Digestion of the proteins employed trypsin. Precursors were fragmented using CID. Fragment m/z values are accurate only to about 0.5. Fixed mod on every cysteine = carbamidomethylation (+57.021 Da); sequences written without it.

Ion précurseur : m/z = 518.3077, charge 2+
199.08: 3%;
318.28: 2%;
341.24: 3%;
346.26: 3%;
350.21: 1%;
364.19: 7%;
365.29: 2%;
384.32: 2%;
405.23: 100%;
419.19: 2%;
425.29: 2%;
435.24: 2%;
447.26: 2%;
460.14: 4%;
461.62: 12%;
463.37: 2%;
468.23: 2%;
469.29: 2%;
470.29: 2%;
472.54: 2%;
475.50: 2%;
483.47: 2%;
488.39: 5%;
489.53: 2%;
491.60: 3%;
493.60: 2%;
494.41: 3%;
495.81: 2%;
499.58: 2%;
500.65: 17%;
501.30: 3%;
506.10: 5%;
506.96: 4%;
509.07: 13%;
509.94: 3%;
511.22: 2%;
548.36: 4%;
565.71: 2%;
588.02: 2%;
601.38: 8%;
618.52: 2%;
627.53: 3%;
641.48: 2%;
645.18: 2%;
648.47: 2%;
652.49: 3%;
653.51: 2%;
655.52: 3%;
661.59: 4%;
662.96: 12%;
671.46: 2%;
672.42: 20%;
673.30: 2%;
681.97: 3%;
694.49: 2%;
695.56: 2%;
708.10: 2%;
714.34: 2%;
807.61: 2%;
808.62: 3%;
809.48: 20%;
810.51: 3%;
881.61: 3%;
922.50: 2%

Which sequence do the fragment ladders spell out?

For the precursor at m/z 518.3077 in charge state 2+, the neutral mass is 1034.601 Da.

Series: y; read from: C-terminus; start: water plus a proton (19.018):
y? 341.24: +322.22 = a gap (residues unknown)
y? 488.39: +147.15 = F
y? 601.38: +112.99 = L/I
y? 672.42: +71.04 = A
y? 809.48: +137.06 = H
Between the last y ion and the whole peptide (MH+): 226.13 = a gap, perhaps E + P, or L/I + L/I

The b series goes from the N-terminus, and its starting value is a proton (1.007):
b? 364.19: +363.18 = a gap (residues unknown)
b? 435.24: +71.05 = A
b? 548.36: +113.12 = L/I
b? 881.61: +333.25 = a gap, perhaps F + W, or M(+15.99) + W
Going from the last b ion to the whole peptide (MH+ minus water): 135.99 = a gap (residues unknown)

The complement of y 341.24 lies 186.23 from b 881.61: a gap, perhaps W, or A + D, or E + G, or S + V

Reading, N- to C-terminus: <gap 226.13>HALF<gap 186.23><gap 135.99> (unresolved stretches are given as masses). L stands for leucine or isoleucine, which have the same mass.

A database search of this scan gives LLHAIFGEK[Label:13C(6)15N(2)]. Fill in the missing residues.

- LL: calculated 226.168, observed 226.13
- GE: calculated 186.064, observed 186.23
- K[Label:13C(6)15N(2)]: calculated 136.109, observed 135.99
Peptide mass: 1034.600 Da (calculated).

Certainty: 0.99
Explained peaks:
mz,ion
341.24,y3
488.39,y4
601.38,y5
672.42,y6
809.48,y7
405.23,y7^2+
461.62,y8^2+
364.19,b3
435.24,b4
548.36,b5
881.61,b8
346.26,b3-H2O
509.07,parent-H2O^2+
365.29,b3 isotope
489.53,y4 isotope
673.30,y6 isotope
810.51,y7 isotope